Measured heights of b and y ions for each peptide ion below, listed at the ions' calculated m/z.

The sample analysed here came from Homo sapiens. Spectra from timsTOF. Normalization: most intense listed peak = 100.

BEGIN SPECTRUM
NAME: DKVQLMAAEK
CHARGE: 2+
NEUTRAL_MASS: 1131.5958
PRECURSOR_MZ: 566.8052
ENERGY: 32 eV
#mass,Abundance %,annotation
343.20,82,b3+
347.19,49,y3+
418.23,89,y4+
549.27,83,y5+
584.34,44,b5+
662.35,86,y6+
786.42,52,b7+
790.41,50,y7+
857.45,61,b8+
889.48,100,y8+
986.50,23,b9+
END SPECTRUM

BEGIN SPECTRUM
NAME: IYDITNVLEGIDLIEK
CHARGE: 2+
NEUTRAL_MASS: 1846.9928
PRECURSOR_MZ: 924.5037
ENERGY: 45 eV
#mass,Abundance %,annotation
277.15,80,b2+
392.18,100,b3+
502.32,66,y4+
505.27,61,b4+
606.31,58,b5+
617.35,54,y5+
720.36,37,b6+
730.43,57,y6+
787.46,80,y7+
819.42,38,b7+
916.50,79,y8+
1029.58,80,y9+
1128.65,9,y10+
END SPECTRUM

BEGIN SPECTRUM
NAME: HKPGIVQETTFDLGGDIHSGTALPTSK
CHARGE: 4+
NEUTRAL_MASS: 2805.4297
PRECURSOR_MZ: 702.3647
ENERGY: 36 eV
#mass,Abundance %,annotation
234.14,45,y2+
266.16,30,b2+
308.69,80,y6++
380.73,47,b7++
432.25,100,y4+
445.25,53,b8++
499.77,16,y10++
533.32,53,b5+
545.33,21,y5+
613.82,50,y12++
632.39,81,b6+
642.33,56,y13++
670.84,47,y14++
677.34,59,b12++
717.41,38,y7+
733.89,44,b13++
760.45,32,b7+
774.44,47,y8+
848.42,39,b16++
858.43,34,y17++
861.47,58,y9+
889.49,6,b8+
908.96,13,y18++
990.54,14,b9+
998.53,23,y10+
1024.00,61,y20++
1088.03,50,y21++
1091.58,28,b10+
1188.10,28,b23++
1340.68,5,y14+
END SPECTRUM

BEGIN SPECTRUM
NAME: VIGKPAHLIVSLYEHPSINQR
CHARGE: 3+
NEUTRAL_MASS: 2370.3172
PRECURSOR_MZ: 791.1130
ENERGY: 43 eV
#mass,Abundance %,annotation
352.22,33,b7++
398.28,56,b4+
408.76,33,b8++
426.23,10,y7++
495.33,55,b5+
514.83,48,b10++
558.35,51,b11++
614.89,43,b12++
617.34,31,y5+
672.34,37,y11++
703.42,47,b7+
714.39,94,y6+
760.95,72,b14++
778.41,54,y13++
816.51,37,b8+
834.96,46,y14++
851.45,89,y7+
903.49,47,y15++
929.59,22,b9+
939.01,30,y16++
980.49,31,y8+
987.53,100,y17++
1028.66,26,b10+
1080.09,40,y19++
1136.63,46,y20++
1143.55,6,y9+
1256.64,5,y10+
1343.67,30,y11+
END SPECTRUM

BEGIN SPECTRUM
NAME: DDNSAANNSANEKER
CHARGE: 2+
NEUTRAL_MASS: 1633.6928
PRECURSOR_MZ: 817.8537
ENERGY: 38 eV
#mass,Abundance %,annotation
345.10,88,b3+
432.14,20,b4+
503.17,35,b5+
561.30,25,y4+
688.25,37,b7+
746.38,44,y6+
833.41,100,y7+
1061.50,45,y9+
1132.53,42,y10+
END SPECTRUM

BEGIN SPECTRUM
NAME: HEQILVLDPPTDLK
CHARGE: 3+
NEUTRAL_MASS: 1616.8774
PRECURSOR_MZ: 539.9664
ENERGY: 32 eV
#mass,Abundance %,annotation
260.20,24,y2+
267.11,32,b2+
395.17,27,b3+
476.27,30,y4+
508.25,56,b4+
573.32,48,y5+
621.34,58,b5+
622.34,21,b11++
670.38,100,y6+
720.40,22,b6+
785.40,14,y7+
833.49,10,b7+
898.49,6,y8+
END SPECTRUM

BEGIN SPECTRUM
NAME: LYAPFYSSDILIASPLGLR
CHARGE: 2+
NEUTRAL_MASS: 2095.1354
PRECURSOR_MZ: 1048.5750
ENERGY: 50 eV
#mass,Abundance %,annotation
277.15,85,b2+
458.31,100,y4+
555.36,49,y5+
642.39,63,y6+
713.43,59,y7+
755.38,55,b6+
826.51,65,y8+
939.60,27,y9+
1052.68,10,y10+
1157.55,97,b10+
END SPECTRUM